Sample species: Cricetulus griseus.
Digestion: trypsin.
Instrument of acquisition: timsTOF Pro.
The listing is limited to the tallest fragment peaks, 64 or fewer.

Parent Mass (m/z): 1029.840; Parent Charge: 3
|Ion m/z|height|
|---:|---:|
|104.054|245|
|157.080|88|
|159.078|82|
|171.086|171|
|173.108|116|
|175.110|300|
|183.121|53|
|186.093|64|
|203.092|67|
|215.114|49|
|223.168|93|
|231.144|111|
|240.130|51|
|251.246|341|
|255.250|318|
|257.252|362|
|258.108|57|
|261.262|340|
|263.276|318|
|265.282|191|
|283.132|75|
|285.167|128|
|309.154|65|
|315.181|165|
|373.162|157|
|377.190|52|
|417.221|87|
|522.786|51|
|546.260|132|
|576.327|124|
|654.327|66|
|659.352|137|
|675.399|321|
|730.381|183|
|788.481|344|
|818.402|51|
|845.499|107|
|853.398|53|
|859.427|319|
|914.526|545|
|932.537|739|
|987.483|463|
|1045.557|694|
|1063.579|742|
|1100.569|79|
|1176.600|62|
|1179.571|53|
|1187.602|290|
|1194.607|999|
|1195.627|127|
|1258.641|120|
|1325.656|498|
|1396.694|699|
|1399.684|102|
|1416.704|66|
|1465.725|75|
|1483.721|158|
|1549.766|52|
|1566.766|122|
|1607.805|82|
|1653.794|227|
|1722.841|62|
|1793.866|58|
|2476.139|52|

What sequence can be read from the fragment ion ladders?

Charge 3+ and m/z 1029.840 put the neutral mass of the precursor at 3086.498 Da.

y ions in order from the C-terminus, measured from water plus a proton (19.018):
y(n) 417.221: +398.203 = a stretch that the mass alone does not identify
y(n) 546.260: +129.039 = E
y(n) 659.352: +113.092 = L/I
y(n) 730.381: +71.029 = A
y(n) 859.427: +129.046 = E
y(n) 987.483: +128.056 = Q
y(n) 1100.569: +113.086 = L/I
y(n) 1187.602: +87.033 = S
y(n) 1258.641: +71.039 = A
y(n) 1416.704: +158.063 = a gap that may be A + S, or G + T (this step gives no order)
Mass difference, last y ion to MH+: 1670.80 = a stretch that the mass alone does not identify

The b series goes from the N-terminus, and its starting value is a proton (1.007):
b(n) 576.327: +575.320 = a gap that may be D + R, after taking off the terminal +304.21 (this step gives no order)
b(n) 675.399: +99.072 = V
b(n) 788.481: +113.082 = L/I
b(n) 845.499: +57.018 = G
b(n) 932.537: +87.038 = S
b(n) 1063.579: +131.042 = M
b(n) 1194.607: +131.028 = M
b(n) 1325.656: +131.049 = M
b(n) 1396.694: +71.038 = A
b(n) 1483.721: +87.027 = S

Between the cleavages of b 1483.721 and y 1416.704, by the precursor mass: 188.09 = a gap that may be S + T (this step gives no order)

Together the steps give [gap 575.320]VLGSMMMAS[gap 188.09][gap 158.063]ASLQEALE[gap 398.203], with each open stretch written as its mass. L = Leu or Ile.

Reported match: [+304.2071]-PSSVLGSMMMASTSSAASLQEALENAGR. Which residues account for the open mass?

Gap 575.320 -> [+304.2071]-PSS (575.324)
Gap 188.09 -> TS (188.080)
Gap 158.063 -> SA (158.069)
Gap 398.203 -> NAGR (398.203)
The peptide's calculated mass is 3086.501 Da.

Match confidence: 99%
Identified fragments: 1194.607 b9; 1063.579 b8; 932.537 b7; 1396.694 b11; 1045.557 b8-H2O; 914.526 b7-H2O; 1325.656 b10; 987.483 y9; 788.481 b5; 675.399 b4; 859.427 y8; 1187.602 y11; 104.054 immonium M; 1653.794 b14-H2O; 730.381 y7; 1483.721 b12; 659.352 y6; 546.260 y5; 285.167 y3-H2O; 576.327 b3; 1566.766 b13-H2O; 1258.641 y12; 845.499 b6; 1399.684 y14-NH3; 417.221 y4; 159.078 internal AS; 1100.569 y10; 1465.725 b12-H2O; 1416.704 y14; 1176.600 b9-H2O; 258.108 internal QE; 215.114 y2-NH3